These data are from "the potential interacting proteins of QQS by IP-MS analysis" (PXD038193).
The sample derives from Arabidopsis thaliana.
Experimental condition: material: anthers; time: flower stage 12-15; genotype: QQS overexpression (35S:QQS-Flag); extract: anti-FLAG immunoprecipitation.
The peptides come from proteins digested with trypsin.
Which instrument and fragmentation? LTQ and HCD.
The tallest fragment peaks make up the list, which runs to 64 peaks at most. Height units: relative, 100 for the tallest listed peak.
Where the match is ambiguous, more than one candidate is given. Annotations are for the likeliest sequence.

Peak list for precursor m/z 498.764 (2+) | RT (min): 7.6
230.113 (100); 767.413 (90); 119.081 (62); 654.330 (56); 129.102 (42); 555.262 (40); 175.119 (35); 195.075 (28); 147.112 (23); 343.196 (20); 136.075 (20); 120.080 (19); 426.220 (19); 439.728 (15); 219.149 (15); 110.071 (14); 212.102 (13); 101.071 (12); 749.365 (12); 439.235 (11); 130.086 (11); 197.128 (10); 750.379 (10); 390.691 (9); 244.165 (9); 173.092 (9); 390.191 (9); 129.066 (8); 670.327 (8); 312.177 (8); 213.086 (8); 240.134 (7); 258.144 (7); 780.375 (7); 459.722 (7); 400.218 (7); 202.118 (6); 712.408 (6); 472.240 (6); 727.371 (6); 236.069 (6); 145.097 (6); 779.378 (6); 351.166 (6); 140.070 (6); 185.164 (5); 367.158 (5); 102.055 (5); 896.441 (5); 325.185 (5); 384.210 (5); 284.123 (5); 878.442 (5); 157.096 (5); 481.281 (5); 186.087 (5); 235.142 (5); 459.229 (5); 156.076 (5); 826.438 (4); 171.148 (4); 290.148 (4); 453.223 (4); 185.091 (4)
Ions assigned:
mz,ion
175.119,y1+ +R
312.177,y2+ +H
426.220,y3+ +N
555.262,y4+ +E
654.330,y5+ +V
767.413,y6+ +L
384.210,y6++
230.113,b2+ +TQ
343.196,b3+ +L
750.379,y6-NH3+
878.442,y7-NH3+
439.235,y7-H2O++
439.728,y7-NH3++
212.102,b2-H2O+
213.086,b2-NH3+
325.185,b3-H2O+
202.118,a2+
101.071,Q immonium
102.055,E immonium
110.071,H immonium
Assignment: TQLVENHR 0.99
PTMs: none
Monoisotopic mass: 995.5148 Da
Explained intensity: 52%
Cleavages seen: 6 of 7
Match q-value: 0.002
Neutral mass: 995.513 Da